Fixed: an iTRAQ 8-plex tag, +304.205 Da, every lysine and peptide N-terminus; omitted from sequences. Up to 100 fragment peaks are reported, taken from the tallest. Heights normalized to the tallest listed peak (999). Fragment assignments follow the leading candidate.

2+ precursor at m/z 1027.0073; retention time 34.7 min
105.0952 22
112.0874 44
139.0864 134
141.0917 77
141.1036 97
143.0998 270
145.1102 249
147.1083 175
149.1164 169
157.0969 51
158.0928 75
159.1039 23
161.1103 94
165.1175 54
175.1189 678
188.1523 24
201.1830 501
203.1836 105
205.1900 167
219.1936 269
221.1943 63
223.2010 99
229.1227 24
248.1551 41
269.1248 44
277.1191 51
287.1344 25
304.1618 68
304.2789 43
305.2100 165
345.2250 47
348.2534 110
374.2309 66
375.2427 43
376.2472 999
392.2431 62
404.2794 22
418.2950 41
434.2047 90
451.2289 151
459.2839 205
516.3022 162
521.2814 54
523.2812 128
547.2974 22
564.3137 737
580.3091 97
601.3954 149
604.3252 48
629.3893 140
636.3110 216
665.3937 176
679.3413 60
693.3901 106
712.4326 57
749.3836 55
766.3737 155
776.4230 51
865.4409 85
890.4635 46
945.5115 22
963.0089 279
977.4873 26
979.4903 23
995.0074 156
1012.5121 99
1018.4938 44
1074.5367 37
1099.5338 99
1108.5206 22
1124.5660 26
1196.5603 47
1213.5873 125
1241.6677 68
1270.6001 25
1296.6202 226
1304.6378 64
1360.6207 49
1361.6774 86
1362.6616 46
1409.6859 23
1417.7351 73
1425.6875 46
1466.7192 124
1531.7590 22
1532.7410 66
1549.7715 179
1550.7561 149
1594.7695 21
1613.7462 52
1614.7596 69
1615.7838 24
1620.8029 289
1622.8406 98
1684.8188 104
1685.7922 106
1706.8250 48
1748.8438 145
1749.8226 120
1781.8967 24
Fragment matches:
  175.1189 y1+
  304.1618 y2+
  451.2289 y3+
  564.3137 y4+
  679.3413 y5+
  766.3737 y6+
  865.4409 y7+
  1012.5121 y8+
  1099.5338 y9+
  1213.5873 y10+
  1360.6207 y11+
  376.2472 b1+
  523.2812 b2+
  580.3091 b3+
  693.3901 b4+
  158.0928 y1-NH3+
  287.1344 y2-NH3+
  434.2047 y3-NH3+
  1196.5603 y10-NH3+
  1296.6202 y11-CH4SO+
  1466.7192 y13-CH4SO+
  459.2839 b2-CH4SO+
  629.3893 b4-CH4SO+
  776.4230 b5-CH4SO+
  1124.5660 b8-CH4SO+
  1270.6001 b9-NH3+
  348.2534 a1+
  665.3937 a4+
  995.0074 parent-CH4SO++
  1018.4938 parent-NH3++
  112.0874 imm R-NH3
  305.2100 cleaved tag
Rank 1: AM[+15.9949]GIM[+15.9949]NSFVSDIFER
Estimated probability: 0.99
PTMs: oxidation on M2 and oxidation on M5
Molecular formula: C82[13C]7H141N22[15N]O28S2
Monoisotopic mass: 2051.9963 Da
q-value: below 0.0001
Measured neutral mass: 2052.000 Da

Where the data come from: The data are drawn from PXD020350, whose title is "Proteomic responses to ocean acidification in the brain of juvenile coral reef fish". Species: Acanthochromis polyacanthus. The sample: material: whole brain; time: juvenile, 5 weeks old; extract: protein, tryptic peptides, SCX fractionated; mixed channels: control and elevated CO2 (short-term, long-term, inter-generational) for sensitive and tolerant parental phenotypes. Peptides were produced with trypsin as the protease. What were the spectra measured on? Q Exactive HF.